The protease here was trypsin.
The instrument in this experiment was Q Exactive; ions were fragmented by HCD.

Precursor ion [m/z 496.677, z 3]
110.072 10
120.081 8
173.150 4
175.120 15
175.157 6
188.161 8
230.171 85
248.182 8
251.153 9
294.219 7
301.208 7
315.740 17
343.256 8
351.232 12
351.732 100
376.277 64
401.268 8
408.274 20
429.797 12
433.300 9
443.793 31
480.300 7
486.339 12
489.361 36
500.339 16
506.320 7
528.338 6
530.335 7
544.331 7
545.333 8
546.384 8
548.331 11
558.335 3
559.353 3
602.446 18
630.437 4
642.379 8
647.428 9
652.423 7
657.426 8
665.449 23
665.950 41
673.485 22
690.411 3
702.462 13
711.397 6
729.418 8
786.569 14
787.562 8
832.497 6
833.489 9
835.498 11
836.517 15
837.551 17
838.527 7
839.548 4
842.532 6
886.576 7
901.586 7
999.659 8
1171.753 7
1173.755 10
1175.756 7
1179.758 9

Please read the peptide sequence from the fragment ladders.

Precursor m/z 496.677 at 3+ works out to 1487.009 Da neutral mass.

In the y series, reading runs from the C-terminus and begins at water plus a proton (19.018):
y1 376.277: +357.259 = K(+229.16)
y2 489.361: +113.084 = L/I
y3 602.446: +113.085 = L/I
y4 673.485: +71.039 = A
y5 786.569: +113.084 = L/I
y6 901.586: +115.017 = D
From the last y ion to the intact peptide (MH+): 586.43 = K(+229.16) with the terminal +229.16

The b ladder begins at 1.007 (a proton) and is read from the N-terminus:
b2 702.462: +701.455 = possibly D + K(+229.16), after taking off the terminal +229.16
b4 886.576: +184.114 = possibly A + L/I
b5 999.659: +113.083 = L/I
Step from the final b ion to the whole peptide (MH+ - H2O): 470.35 = possibly K(+229.16) + L/I

Match: (+229.16)-K(+229.16)DIALLK(+229.16), calculated mass 1487.006 Da. The ladders do not distinguish L from I.

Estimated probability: 95%
What each peak is: cleaved tag at 230.171 | b1++ at 294.219 | b2++ at 351.732 | y1+ at 376.277 | b3++ at 408.274 | b4++ at 443.793 | y2+ at 489.361 | b5++ at 500.339 | y3+ at 602.446 | y4+ at 673.485 | b2+ at 702.462 | y5+ at 786.569 | b4+ at 886.576 | y6+ at 901.586 | b5+ at 999.659